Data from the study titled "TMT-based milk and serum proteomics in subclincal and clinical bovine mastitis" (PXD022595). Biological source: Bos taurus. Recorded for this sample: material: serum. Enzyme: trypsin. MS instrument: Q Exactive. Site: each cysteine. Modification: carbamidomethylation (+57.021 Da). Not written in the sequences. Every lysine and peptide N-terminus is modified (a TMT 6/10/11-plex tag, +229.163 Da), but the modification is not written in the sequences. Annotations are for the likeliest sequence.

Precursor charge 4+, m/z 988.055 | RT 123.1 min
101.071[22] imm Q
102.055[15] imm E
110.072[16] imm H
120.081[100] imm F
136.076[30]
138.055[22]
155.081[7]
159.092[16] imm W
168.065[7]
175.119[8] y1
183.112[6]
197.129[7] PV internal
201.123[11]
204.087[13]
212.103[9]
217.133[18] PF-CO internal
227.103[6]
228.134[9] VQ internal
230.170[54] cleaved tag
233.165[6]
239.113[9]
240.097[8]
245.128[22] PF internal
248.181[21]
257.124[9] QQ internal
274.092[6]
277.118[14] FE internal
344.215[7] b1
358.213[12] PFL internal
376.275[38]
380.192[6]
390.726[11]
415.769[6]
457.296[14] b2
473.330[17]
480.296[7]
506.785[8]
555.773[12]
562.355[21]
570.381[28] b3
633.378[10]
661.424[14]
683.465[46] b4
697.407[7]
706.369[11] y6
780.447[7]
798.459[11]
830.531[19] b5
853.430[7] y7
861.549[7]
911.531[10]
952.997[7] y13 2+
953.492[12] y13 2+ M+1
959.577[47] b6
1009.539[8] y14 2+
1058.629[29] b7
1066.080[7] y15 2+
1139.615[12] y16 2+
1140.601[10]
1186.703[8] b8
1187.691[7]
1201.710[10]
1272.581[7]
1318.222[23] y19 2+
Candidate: NLLLFEVQQPFLFLLWDQQHKFPVFMGR
How sure: 0.90
Calculated mass: 3948.1683 Da
Share of listed intensity explained: 61%
Backbone bonds with an ion: 16 of 27
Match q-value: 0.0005
Order not fixed by the main ion series: P10-L12, W16-K21, P23-G27